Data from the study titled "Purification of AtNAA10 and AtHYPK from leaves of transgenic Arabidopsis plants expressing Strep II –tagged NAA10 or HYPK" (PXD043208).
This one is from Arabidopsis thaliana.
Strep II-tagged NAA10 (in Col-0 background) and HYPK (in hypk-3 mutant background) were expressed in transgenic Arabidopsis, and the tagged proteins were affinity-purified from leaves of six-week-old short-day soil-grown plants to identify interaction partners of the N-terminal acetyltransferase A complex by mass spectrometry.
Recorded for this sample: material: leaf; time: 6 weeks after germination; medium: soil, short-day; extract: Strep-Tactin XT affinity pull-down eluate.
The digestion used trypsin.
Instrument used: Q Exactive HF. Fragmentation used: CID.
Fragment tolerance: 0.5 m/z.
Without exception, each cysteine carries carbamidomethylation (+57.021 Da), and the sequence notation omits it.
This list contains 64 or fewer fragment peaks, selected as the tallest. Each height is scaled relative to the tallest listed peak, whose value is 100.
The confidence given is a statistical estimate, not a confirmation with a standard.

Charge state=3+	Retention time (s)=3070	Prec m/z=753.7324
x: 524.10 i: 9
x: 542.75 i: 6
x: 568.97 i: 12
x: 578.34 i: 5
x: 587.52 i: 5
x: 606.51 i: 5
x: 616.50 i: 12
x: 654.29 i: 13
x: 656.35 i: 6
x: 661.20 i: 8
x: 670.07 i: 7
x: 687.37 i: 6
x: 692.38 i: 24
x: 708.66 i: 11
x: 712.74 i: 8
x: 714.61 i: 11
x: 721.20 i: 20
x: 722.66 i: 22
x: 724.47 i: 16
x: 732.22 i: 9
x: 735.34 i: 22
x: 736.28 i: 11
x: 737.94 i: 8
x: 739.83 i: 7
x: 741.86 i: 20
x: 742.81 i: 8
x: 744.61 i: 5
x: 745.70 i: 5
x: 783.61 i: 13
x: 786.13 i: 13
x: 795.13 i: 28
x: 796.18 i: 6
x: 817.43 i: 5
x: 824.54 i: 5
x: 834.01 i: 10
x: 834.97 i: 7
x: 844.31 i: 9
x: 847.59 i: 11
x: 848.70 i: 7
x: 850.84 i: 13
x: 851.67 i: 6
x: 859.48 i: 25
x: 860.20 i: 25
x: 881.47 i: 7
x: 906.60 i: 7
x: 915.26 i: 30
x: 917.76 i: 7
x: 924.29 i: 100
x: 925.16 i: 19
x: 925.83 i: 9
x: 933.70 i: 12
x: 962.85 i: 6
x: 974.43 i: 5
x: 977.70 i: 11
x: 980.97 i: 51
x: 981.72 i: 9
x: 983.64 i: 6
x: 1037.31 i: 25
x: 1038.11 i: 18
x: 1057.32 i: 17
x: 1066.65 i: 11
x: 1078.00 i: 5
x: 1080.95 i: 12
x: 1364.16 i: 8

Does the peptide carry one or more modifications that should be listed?
Modifications to report: none.

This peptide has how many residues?
Residues: 20.

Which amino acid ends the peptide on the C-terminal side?
Lysine, symbol K.

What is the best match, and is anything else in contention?
VSLLEESGSFDKALEELHKK
Reliability: near certain, 99%

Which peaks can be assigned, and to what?
y16(3+) (616.50) | y5 or y17(3+) (654.29) | y6 (783.61) | y16(2+) or b17(2+) (924.29) | y17(2+) (980.97) | y18(2+) (1037.31) | b19(2+) (1057.32) | y19(2+) (1080.95)